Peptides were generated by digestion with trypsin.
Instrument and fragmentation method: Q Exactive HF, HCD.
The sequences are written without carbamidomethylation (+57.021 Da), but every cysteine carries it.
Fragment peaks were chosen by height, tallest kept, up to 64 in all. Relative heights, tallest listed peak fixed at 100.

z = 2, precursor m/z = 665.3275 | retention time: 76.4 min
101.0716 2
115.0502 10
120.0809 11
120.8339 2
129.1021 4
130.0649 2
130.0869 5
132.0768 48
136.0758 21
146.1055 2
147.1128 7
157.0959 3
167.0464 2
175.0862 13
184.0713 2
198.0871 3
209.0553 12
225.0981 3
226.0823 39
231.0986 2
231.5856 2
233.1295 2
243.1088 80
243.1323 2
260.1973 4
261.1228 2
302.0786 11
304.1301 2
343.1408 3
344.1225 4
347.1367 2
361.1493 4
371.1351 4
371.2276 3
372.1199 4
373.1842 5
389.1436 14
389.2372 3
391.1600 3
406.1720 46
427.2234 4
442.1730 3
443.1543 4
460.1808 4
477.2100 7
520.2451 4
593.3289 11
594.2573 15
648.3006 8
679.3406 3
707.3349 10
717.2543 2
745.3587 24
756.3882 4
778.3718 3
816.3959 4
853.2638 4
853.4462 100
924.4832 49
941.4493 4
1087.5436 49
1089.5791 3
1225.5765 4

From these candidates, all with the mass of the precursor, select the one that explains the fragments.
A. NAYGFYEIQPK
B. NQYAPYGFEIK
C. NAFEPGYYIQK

Choose B, NQYAPYGFEIK.

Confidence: 99%
Peak assignments: y1 = 147.1128, y2 = 260.1973, y3 = 389.2372, y5 = 593.3289, y6 = 756.3882, y7 = 853.4462, y7²⁺ = 427.2234, y8 = 924.4832, y9 = 1087.5436, b2 = 243.1088, b3 = 406.1720, b4 = 477.2100, y1-H2O = 129.1021, y1-NH3 = 130.0869, y3-H2O = 371.2276, b2-H2O = 225.0981, b2-NH3 = 226.0823, b3-NH3 = 389.1436, b4-NH3 = 460.1808, int PY-CO = 233.1295, int EI = 243.1323, int PY = 261.1228, int PYGFE = 594.2573, int PYGFEI = 707.3349, imm. Q = 101.0716, imm. F = 120.0809, imm. Y = 136.0758